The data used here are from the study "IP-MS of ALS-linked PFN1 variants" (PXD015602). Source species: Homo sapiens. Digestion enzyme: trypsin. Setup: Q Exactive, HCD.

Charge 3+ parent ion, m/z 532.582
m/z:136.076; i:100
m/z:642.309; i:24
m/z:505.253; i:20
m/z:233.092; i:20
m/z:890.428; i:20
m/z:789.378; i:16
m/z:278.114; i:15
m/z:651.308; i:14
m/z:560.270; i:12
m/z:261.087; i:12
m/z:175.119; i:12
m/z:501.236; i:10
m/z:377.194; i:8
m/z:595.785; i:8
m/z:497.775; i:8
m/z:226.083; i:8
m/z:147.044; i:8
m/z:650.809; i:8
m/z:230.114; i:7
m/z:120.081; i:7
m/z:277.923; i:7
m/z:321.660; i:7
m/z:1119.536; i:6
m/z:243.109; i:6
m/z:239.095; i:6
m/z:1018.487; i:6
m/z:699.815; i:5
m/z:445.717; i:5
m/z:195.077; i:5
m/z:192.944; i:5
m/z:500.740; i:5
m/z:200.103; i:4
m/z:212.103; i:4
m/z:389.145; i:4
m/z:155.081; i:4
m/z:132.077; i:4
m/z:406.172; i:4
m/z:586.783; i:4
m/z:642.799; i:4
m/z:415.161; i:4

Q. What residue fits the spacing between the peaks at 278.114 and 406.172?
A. Observed difference: 128.058. Matching residue: glutamine (Q). Residue mass: 128.059.

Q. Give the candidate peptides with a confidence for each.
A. YNQATQTFHQW[+15.9949]R
Certainty: 0.90

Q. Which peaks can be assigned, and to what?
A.
120.08,Imm-F
136.08,Imm-Y
175.12,y1
200.10,int(QA)
212.10,int(TQ-H2O)
230.11,int(TQ)
243.11,int(NQ)
261.09,b2-NH3
278.11,b2
321.66,y4++
377.19,y2
389.15,b3-NH3
406.17,b3
445.72,y6++
500.74,y7-H2O++
501.24,y7-NH3++
505.25,y3
560.27,y8++
586.78,y9-H2O++
595.79,y9++
642.31,y4
650.81,y10-H2O++
651.31,y10-NH3++
789.38,y5
890.43,y6
1018.49,y7
1119.54,y8

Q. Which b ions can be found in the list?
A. b2 and b3.

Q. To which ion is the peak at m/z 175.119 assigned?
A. The peak at m/z 175.119 comes from y1, that is, the last residue (R), charge 1+.

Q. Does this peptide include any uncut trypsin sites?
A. None.

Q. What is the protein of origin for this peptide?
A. Protein enabled homolog (ENAH, Q8N8S7), residues 70 to 81.